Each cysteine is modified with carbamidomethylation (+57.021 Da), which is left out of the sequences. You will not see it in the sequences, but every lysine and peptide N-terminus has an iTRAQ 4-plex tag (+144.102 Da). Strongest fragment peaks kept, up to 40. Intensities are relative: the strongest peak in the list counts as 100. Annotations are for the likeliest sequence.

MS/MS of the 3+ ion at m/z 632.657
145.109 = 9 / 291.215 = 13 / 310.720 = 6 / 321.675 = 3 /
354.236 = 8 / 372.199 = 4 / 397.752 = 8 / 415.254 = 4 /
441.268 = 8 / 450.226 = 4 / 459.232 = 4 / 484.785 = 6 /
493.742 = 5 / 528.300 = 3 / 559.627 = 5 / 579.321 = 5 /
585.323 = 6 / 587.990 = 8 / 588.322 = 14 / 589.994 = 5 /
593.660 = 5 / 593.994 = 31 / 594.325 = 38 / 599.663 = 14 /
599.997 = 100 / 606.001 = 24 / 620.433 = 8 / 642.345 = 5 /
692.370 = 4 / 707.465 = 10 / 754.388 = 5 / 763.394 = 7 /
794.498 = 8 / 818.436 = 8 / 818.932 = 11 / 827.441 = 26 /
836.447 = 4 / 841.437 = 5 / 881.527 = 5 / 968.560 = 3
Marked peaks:
  145.11 intact tag
  291.22 y1+
  310.72 y3++
  321.68 b5-H3PO4++
  354.24 y4++
  372.20 b6-H3PO4++
  397.75 y5++
  415.25 b2+
  441.27 y6++
  459.23 b8-H3PO4++
  484.79 y7++
  528.30 y8++
  600.00 p-H3PO4+++
  620.43 y3+
  642.35 b5-H3PO4+
  692.37 y12-H3PO4++
  707.47 y4+
  754.39 b13-H3PO4++
  794.50 y5+
  881.53 y6+
  968.56 y7+
What it could be:
  NRTGS[+79.9663]TSSSSSGKK [0.65]
  NRT[+79.9663]GSTSSSSSGKK [0.30]
Protein match: Echinoderm microtubule-associated protein-like 1 (Eml1, Q05BC3)
Location: 155-168
Measured neutral mass: 1894.949 Da

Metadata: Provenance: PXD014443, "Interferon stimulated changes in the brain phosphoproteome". The sample derives from Mus musculus. Sample conditions: material: primary astrocytes; extract: singly phosphorylated peptides; fraction: 2. The protein sample was treated with trypsin for digestion. The data come from Q Exactive.